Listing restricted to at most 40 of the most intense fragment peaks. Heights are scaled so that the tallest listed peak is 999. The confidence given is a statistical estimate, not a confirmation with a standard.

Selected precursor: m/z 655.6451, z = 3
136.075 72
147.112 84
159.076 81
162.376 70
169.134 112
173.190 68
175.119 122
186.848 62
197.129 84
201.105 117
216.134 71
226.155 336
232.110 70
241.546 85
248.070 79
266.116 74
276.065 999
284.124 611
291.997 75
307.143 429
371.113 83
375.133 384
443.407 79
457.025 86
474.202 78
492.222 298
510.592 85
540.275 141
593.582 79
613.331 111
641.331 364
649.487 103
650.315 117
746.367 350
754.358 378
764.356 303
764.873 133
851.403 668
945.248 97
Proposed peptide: DC[Carbamidomethyl]VVPKAENTPVYGQC[Carbamidomethyl]K
Assignment confidence: 0.99
Precursor error: +0.1 ppm
Explained intensity: 59%
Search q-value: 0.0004
Observed mass: 1963.913 Da
Order not fixed by the main ion series: D1-C2, P5-T10, V12-Y13, G14-Q15
Fragment annotation: Imm-Y 136.075; y1 147.112; int. VP-CO 169.134; int. VP 197.129; int. PK 226.155; a2 248.070; b2 276.065; y2 307.143; b3 375.133; b4 474.202; y4 492.222; int. PKAEN 540.275; y13²⁺ 746.367; y6 754.358; y7 851.403

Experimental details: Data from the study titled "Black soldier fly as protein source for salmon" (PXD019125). Sample organism: Salmo salar. The study tested how diets with graded levels of black soldier fly larvae meal or paste, replacing part of the protein of a fishmeal and plant protein control diet, affect gut health, immune response and the skin mucus proteome of pre-smolt Atlantic salmon. Seven diets (two controls, three larvae meal levels, two larvae paste levels) were fed to triplicate tanks for seven weeks, and skin mucus from three fish per diet was analysed by label-free proteomics. Sample conditions: material: skin mucus; time: 7 weeks of feeding. Enzyme used for proteolysis: trypsin. Instrument: Q Exactive; fragmentation: HCD.